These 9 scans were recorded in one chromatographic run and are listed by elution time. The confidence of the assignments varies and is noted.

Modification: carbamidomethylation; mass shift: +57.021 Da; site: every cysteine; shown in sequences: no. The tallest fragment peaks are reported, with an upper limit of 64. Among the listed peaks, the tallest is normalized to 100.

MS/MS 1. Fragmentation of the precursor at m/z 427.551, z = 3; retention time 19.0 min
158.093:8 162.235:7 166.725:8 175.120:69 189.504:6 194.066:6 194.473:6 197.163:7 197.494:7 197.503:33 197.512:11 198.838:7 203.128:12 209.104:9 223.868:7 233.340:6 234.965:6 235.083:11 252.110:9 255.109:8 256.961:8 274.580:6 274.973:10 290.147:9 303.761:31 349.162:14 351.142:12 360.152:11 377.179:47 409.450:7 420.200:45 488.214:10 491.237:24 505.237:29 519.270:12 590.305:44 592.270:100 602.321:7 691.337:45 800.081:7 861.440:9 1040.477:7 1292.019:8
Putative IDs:
- APNHAVVSQSDR, probability 99%
Precursor neutral mass: 1279.631 Da
Residues the ladder does not order: A1-H4
Ion assignments:
592.270,y5+
175.120,y1+
377.179,y3+
691.337,y6+
420.200,b4+
590.305,b6+
505.237,y4+
491.237,b5+
349.162,int. PNH
519.270,int. PNHAV
360.152,y3-NH3+
488.214,y4-NH3+
252.110,int. NH
209.104,int. HA
290.147,y2+
861.440,y8+
158.093,y1-NH3+

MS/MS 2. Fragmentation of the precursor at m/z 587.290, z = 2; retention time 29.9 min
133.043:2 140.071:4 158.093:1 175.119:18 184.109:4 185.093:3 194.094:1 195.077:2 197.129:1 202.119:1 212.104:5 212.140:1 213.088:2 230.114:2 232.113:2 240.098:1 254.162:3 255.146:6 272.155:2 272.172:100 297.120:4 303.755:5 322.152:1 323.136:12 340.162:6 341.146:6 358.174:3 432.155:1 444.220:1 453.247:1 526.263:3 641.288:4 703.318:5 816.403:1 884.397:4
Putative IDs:
- QTQICVGDPR, probability 99%
Precursor neutral mass: 1172.565 Da
Residues the ladder does not order: Q1-T2, C5-V6, G7-D8
Ion assignments:
272.172,y2+
175.119,y1+
341.146,b3-NH3+
255.146,y2-NH3+
340.162,b3-H2O+
703.318,y6+
212.104,b2-H2O+
884.397,b8-H2O+
526.263,y5-NH3+
358.174,b3+
254.162,y2-H2O+
133.043,immonium C(cam)
213.088,b2-NH3+
230.114,b2+
158.093,y1-NH3+
202.119,a2+
444.220,y4+
453.247,b4-H2O+
816.403,y7+
432.155,int. CVGD

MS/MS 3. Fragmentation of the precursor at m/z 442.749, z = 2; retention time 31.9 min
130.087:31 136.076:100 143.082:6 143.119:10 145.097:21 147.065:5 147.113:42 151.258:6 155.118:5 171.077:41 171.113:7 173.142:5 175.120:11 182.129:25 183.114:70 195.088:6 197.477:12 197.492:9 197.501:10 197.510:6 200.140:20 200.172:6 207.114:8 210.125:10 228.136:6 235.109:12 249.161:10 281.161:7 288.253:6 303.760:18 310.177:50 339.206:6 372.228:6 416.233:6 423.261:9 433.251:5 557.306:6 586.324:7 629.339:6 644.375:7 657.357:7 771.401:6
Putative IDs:
- QVAYIYK, probability 85%
Precursor neutral mass: 883.483 Da
Residues the ladder does not order: Q1-V2
Ion assignments:
136.076,immonium Y
310.177,y2+
147.113,y1+
130.087,y1-NH3+
200.140,a2+
235.109,int. AY
143.119,int. VA-CO
210.125,b2-H2O+
423.261,y3+
207.114,int. AY-CO
657.357,y5+
281.161,b3-H2O+
586.324,y4+
171.113,int. VA
557.306,b5-H2O+
228.136,b2+

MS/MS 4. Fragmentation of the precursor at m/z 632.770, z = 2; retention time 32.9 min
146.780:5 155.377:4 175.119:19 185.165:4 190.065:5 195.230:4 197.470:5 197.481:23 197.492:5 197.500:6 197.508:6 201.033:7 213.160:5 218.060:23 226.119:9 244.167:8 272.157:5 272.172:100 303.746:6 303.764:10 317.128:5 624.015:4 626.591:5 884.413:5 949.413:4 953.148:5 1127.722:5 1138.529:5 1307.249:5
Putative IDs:
- GCVADDIM[+15.9949]DPR, probability 65%
Precursor neutral mass: 1263.525 Da
Ion assignments:
272.172,y2+
218.060,b2+
175.119,y1+
317.128,b3+
884.413,y8-CH4SO+
190.065,a2+

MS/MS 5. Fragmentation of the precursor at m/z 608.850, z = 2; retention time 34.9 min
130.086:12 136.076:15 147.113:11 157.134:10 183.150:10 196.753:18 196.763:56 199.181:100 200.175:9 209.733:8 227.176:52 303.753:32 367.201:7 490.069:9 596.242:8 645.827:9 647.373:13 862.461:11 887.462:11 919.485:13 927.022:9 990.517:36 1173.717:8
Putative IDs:
- ILAGSGASSNLVK, probability 90%
Precursor neutral mass: 1215.685 Da
Residues the ladder does not order: S5-A7, S8-V12
Ion assignments:
199.181,a2+
227.176,b2+
990.517,y11+
647.373,y6+
919.485,y10+
130.086,y1-NH3+
147.113,y1+
862.461,y9+

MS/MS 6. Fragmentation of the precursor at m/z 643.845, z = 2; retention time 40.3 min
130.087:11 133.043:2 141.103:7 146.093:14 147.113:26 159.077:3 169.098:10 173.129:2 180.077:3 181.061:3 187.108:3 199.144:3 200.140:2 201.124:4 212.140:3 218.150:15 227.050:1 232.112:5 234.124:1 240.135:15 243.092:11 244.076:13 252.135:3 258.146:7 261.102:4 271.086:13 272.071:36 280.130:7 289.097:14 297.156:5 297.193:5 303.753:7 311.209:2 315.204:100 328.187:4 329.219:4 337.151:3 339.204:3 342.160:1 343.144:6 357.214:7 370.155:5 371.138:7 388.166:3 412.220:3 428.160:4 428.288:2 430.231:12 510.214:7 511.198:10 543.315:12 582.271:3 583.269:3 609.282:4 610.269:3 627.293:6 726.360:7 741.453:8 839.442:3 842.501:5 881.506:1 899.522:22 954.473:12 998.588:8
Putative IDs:
- QCVGTVVLDPAK, probability 99%
Precursor neutral mass: 1285.675 Da
Residues the ladder does not order: Q1-C2
Ion assignments:
315.204,y3+
272.071,b2-NH3+
147.113,y1+
899.522,y9+
218.150,y2+
240.135,int. VGT-H2O
289.097,b2+
271.086,b2-H2O+
954.473,b9-H2O+
430.231,y4+
543.315,y5+
130.087,y1-NH3+
169.098,int. PA
998.588,y10+
741.453,y7+
371.138,b3-NH3+
726.360,b7-H2O+
258.146,int. VGT
357.214,int. VGTV
141.103,int. PA-CO
627.293,b6-H2O+
842.501,y8+
297.193,y3-H2O+
370.155,b3-H2O+
428.160,b4-NH3+
328.187,int. VLD
201.124,y2-NH3+
261.102,a2+
199.144,int. VV
159.077,int. GT
388.166,b3+
412.220,y4-H2O+
839.442,b8-H2O+
200.140,y2-H2O+
133.043,immonium C(cam)
881.506,y9-H2O+

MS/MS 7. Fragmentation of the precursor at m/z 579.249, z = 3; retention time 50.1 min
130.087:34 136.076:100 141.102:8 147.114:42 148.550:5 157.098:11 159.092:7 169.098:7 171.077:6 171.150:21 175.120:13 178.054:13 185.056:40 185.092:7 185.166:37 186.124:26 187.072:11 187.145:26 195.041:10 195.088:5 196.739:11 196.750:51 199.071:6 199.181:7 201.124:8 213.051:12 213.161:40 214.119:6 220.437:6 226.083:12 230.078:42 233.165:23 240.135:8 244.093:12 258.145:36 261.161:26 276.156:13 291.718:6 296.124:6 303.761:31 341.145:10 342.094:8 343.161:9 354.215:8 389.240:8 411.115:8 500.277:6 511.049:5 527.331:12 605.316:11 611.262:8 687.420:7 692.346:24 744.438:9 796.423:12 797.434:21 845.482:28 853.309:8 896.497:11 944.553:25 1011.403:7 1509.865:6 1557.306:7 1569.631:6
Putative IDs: no peptide assigned
Precursor neutral mass: 1734.725 Da

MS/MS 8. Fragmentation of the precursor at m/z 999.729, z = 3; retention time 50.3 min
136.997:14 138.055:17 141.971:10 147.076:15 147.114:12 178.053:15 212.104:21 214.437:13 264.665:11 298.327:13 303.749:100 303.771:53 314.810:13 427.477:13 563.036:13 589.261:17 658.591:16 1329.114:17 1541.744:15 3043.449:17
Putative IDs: no reliable match
Precursor neutral mass: 2996.165 Da

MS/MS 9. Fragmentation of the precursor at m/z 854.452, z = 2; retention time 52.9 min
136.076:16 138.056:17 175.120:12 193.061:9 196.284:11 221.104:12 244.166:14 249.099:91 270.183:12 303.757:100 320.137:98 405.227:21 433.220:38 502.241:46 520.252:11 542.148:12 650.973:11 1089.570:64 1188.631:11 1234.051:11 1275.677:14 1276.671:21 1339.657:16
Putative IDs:
- [-17.0265]-QHALSVGPQTTMLSVR, probability 90%
Precursor neutral mass: 1706.889 Da
Residues the ladder does not order: Q1-H2, G7-V15
Ion assignments:
320.137,b3+
249.099,b2+
1089.570,y10+
502.241,b5-H2O+
433.220,b4+
1276.671,y12+ isotope
405.227,a4+
1275.677,y12+
175.120,y1+
221.104,a2+
520.252,b5+

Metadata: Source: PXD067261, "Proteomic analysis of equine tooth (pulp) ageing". The sample analysed here came from Equus caballus. Experimental condition: material: dental pulp of cheek tooth; extract: guanidine hydrochloride extract. The sample was digested using trypsin. The mass spectrometer used for acquisition was Q Exactive HF.